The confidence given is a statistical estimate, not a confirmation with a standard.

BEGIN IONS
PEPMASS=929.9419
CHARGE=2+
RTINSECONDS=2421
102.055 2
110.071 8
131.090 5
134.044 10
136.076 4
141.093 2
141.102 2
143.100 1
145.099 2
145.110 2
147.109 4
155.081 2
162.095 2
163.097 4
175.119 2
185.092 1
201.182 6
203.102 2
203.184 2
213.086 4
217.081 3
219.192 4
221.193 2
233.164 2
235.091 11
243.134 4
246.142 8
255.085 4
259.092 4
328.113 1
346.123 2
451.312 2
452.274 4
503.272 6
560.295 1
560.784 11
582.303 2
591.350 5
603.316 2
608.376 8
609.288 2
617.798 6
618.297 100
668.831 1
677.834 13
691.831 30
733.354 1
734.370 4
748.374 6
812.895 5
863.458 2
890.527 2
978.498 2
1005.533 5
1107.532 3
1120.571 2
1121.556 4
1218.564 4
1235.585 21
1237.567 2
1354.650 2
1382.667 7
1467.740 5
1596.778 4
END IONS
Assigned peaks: 134.044 (y1 +D), 235.091 (y2 +T), 452.274 (b1 +(+304.21)-F), 608.376 (b2 +R), 1005.533 (b6), 503.272 (b6++), 1120.571 (b7 +D), 560.784 (b7++), 1235.585 (b8 +D), 618.297 (b8++), 1382.667 (b9 +F), 691.831 (b9++), 748.374 (b10++ +L), 812.895 (b11++ +E), 217.081 (y2-H2O), 346.123 (y3-H2O), 591.350 (b2-NH3), 1218.564 (b8-NH3), 609.288 (b8-H2O++), 243.134 (int. LE), 102.055 (immonium E)
Proposed peptide: (+304.21)-FRPANDDDFLETD
Certainty: 0.99
Next best: none
Modified residues: an iTRAQ 8-plex tag on the N-terminus; Monoisotopic mass: 1857.8688 Da; Precursor error: +0.3 ppm; Explained intensity: 64%; Bonds covered: 9 of 12; Organism: Trichinella pseudospiralis; Precursor neutral mass: 1857.869 Da; Cleavage: one end was not made by the enzyme; Order taken from the database: P3-D6

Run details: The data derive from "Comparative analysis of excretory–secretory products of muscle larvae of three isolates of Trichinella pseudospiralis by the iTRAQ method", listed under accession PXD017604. Derived from Trichinella pseudospiralis. Experimental condition: material: excretory-secretory products of muscle larvae; time: muscle larva stage; isolates mixed: USA, Australia, Russia (2 channels each). Digestion of the proteins employed trypsin. Note that the instrument was Q Exactive.